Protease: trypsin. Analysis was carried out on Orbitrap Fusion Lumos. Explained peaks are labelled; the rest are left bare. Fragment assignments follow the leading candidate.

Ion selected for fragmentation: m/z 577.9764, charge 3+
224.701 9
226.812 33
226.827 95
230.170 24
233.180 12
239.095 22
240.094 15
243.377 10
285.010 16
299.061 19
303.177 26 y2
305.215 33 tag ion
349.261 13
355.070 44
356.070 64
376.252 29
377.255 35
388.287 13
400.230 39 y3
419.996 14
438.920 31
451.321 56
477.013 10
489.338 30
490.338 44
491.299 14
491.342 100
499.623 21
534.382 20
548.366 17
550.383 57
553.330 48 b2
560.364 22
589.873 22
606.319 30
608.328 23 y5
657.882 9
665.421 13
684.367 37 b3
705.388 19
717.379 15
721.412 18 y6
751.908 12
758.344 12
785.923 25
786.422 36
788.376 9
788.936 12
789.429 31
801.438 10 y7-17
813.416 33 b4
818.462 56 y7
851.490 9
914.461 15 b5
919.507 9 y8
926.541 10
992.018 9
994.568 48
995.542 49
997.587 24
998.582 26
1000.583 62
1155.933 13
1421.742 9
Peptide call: [TMTpro]-TFMETPLAHPQR
Probability: 0.99
PTMs: a TMTpro tag on the N-terminus | Formula: C71[13C]7H123N19[15N]2O21S | Error: -1.4 ppm | Measured neutral mass: 1730.907 Da